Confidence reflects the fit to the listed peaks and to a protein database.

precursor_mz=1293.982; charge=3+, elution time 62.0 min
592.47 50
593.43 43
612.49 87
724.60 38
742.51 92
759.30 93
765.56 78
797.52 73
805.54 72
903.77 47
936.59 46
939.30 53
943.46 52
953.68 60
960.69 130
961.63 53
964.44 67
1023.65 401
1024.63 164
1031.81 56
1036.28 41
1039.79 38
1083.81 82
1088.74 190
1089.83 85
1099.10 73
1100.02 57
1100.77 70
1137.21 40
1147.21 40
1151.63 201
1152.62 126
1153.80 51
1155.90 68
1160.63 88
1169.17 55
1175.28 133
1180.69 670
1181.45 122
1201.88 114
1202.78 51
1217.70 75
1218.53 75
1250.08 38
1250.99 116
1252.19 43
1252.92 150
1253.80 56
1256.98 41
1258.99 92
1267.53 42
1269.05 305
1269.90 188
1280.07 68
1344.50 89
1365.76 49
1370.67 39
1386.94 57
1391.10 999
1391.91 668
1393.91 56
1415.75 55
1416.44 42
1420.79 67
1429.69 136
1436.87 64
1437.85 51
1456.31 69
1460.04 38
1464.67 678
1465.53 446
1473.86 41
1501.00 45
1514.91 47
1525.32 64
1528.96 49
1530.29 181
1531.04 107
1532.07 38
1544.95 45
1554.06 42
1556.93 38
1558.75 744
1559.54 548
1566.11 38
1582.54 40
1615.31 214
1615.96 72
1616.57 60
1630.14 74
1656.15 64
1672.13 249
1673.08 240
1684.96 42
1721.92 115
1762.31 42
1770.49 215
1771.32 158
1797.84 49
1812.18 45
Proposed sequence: LVEPVNLGMFPFPEISGQKGSSEALTGAPEGFMISSR
Match confidence: 0.90
Also possible: -
Calculated monoisotopic mass: 3878.9223 Da
Explained intensity: 38%
Protein match: Uncharacterized ABC transporter extracellular-binding protein YurO (yurO, O32156)
Protein positions: 278-314
Protein's organism: Bacillus subtilis
Observed mass: 3878.924 Da
Peak annotations: 1391.10 (y27++) | 1464.67 (y28++) | 1180.69 (y34+++ or b11-NH3+) | 1023.65 (y9+) | 1269.05 (y25++) | 1672.13 (y32++) | 1151.63 (y11+) | 1024.63 (y9+ isotope) | 1252.92 (y12+) | 1429.69 (b28++) | 1152.62 (y11+ isotope) | 1083.81 (b10-NH3+) | 765.56 (b7+) | 797.52 (y7+) | 805.54 (b8-NH3+) | 1100.77 (b10+) | 1155.90 (y23++) | 1436.87 (y14+) | 953.68 (b9+) | 1253.80 (y12+ isotope) | 1393.91 (b27++) | 1437.85 (y14+ isotope) | 1365.76 (y13+) | 936.59 (b9-NH3+)

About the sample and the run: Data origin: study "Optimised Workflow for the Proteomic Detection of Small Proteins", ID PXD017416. In terms of species, the sample is from Bacillus subtilis subsp. subtilis str. 168. Experimental condition: strain: 168 trp+; material: cells (intracellular proteins); extract: Arg-C digest; method: LTQ Orbitrap Elite, CID. Precursor fragmentation: CID. Fragments were measured at unit resolution, so match them within 0.5 m/z.